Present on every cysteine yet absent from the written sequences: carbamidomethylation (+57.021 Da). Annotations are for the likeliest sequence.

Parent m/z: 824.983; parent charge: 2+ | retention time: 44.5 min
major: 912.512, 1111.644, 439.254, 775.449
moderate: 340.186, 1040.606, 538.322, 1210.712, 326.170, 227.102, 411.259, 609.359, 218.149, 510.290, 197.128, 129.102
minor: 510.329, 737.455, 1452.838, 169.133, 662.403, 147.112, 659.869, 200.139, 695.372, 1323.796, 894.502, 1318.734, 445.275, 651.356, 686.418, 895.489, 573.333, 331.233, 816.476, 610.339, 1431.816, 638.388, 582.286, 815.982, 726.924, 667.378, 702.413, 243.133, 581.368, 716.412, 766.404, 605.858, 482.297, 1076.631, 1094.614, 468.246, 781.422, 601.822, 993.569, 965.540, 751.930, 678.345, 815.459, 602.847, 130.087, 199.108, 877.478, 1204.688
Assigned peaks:
147.112,y1
218.149,y2
331.233,y3
445.275,y4
573.333,y5
686.418,y6
815.459,y7
912.512,y8
1040.606,y9
1111.644,y10
1210.712,y11
605.858,y11++
1323.796,y12
662.403,y12++
1452.838,y13
726.924,y13++
775.449,y14++
197.128,b2
326.170,b3
439.254,b4
538.322,b5
609.359,b6
737.455,b7
1076.631,b10
1204.688,b11
602.847,b11++
1318.734,b12
659.869,b12++
1431.816,b13
716.412,b13++
751.930,b14++
129.102,y1-H2O
130.087,y1-NH3
200.139,y2-H2O
894.502,y8-H2O
895.489,y8-NH3
1094.614,y10-NH3
651.356,b12-NH3++
169.133,a2
411.259,a4
510.329,a5
581.368,a6
815.982,prec-H2O++
816.476,prec-NH3++
199.108,internal PE-CO
227.102,internal PE
243.133,internal EL
340.186,internal PEL
468.246,internal PELQ
510.290,internal PELVA
582.286,internal PELQN
638.388,internal PELVAK
695.372,internal PELQNI
Peptide call: VPELVAKPELQNIAK
Certainty: high, 99%
Alternatives: none close
Neutral mass: 1647.951 Da

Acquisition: Sample conditions: organism: Brassica napus; material: rapeseed protein isolate; extract: alkaline extraction, acid precipitation, soluble at pH 7.2, ultrafiltration 3 kDa. The protease used was trypsin. Data were collected with HCD fragmentation on Orbitrap Exploris 480.